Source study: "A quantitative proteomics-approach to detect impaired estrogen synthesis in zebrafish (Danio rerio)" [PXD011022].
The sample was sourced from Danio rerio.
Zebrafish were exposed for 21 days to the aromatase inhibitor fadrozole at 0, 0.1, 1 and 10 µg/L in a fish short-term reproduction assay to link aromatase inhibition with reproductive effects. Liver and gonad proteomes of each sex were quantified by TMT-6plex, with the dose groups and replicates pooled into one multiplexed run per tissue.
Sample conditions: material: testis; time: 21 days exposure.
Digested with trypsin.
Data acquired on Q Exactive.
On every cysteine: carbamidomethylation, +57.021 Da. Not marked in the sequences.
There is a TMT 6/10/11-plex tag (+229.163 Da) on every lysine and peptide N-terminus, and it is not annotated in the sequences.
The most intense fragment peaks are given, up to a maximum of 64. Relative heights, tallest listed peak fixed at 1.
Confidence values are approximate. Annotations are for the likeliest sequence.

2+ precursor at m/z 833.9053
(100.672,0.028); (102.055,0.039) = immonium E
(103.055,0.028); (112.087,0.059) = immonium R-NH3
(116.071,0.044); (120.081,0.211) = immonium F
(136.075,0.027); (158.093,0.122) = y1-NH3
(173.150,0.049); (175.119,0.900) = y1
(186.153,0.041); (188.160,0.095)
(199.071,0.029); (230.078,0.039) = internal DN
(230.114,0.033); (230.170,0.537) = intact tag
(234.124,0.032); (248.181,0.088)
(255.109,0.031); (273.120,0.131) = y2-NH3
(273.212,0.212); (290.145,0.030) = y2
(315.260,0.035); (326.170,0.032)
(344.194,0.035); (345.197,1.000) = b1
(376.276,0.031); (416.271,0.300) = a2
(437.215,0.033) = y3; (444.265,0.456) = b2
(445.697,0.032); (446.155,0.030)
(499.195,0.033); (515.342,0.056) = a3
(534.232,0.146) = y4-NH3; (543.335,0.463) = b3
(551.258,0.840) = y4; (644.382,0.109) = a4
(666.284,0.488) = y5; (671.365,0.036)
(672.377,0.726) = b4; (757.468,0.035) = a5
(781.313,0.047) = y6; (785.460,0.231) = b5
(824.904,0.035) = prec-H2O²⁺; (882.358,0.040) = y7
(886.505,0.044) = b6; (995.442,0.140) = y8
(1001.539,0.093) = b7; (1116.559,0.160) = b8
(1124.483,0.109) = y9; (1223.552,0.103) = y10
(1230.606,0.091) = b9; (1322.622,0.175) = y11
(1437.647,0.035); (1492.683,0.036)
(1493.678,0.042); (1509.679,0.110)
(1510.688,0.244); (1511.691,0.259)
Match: DVVELTDDNFDR (confidence 0.99)
Precursor error: -5.3 ppm; Share of listed intensity explained: 82%; Protein: Protein disulfide-isomerase A6 (pdia6, Q803F3); Protein positions: 161-172; Taxon: Danio rerio; Order not shown by the fragments: none